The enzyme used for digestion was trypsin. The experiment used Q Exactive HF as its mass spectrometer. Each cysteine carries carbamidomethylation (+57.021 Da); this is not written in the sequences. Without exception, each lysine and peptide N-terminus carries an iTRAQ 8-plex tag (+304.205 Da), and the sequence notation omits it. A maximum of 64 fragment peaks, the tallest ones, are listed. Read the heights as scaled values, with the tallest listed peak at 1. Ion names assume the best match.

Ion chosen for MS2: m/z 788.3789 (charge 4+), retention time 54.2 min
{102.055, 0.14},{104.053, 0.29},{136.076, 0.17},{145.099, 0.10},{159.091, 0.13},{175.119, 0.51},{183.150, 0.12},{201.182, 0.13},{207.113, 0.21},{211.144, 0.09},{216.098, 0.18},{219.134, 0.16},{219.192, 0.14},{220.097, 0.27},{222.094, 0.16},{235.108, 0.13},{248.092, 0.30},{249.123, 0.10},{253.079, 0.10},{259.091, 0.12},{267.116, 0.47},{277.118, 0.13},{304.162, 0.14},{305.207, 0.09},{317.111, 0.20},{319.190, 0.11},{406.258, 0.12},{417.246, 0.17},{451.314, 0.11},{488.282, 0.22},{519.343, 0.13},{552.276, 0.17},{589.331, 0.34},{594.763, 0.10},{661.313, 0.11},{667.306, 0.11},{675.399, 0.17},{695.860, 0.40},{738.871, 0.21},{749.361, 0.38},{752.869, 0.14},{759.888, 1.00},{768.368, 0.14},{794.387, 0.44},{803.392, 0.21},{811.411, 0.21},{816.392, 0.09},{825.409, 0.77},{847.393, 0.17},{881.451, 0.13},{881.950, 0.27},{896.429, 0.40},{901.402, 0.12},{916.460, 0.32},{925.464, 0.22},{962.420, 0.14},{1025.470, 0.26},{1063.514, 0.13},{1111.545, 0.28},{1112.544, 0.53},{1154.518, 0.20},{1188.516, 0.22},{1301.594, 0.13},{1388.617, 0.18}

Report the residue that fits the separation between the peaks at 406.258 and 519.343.
It works out to 113.085, which fits leucine or isoleucine (L/I) (residue mass 113.084).

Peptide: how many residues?
Peptide length = 24 residues.

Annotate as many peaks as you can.
| m/z | ion |
|---|---|
| 175.119 | y1+ |
| 304.162 | y2+ |
| 417.246 | y3+ |
| 488.282 | y4+ |
| 589.331 | y5+ |
| 749.361 | y6+ |
| 896.429 | y7+ |
| 1025.470 | y8+ |
| 1154.518 | y9+ |
| 1301.594 | y10+ |
| 1388.617 | y11+ |
| 406.258 | b1+ |
| 519.343 | b2+ |
| 695.860 | b10++ |
| 759.888 | b11++ |
| 825.409 | b12++ |
| 881.950 | b13++ |
| 925.464 | b14++ |
| 1063.514 | b16++ |
| 916.460 | b14-H2O++ |
| 207.113 | internal SF-CO |
| 235.108 | internal SF |
| 249.123 | internal FE-CO |
| 259.091 | internal EE |
| 277.118 | internal FE |
| 102.055 | E immonium |
| 104.053 | M immonium |

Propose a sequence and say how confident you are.
#1 TILEADRDGDQMISFEEFCTALER, 99%

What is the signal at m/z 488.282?
Ion: y4+. m/z: 488.282. Corresponds to the last 4 residues (ALER), charge 1+.

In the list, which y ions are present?
y1, y2, y3, y4, y5, y6, y7, y8, y9, y10 and y11.

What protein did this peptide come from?
Putative calcium-binding protein p22 (C7M84_023647, A0A423U3B2), residues 153 to 176.

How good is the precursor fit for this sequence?
Calculated m/z 788.3811 implies an error of -2.8 ppm.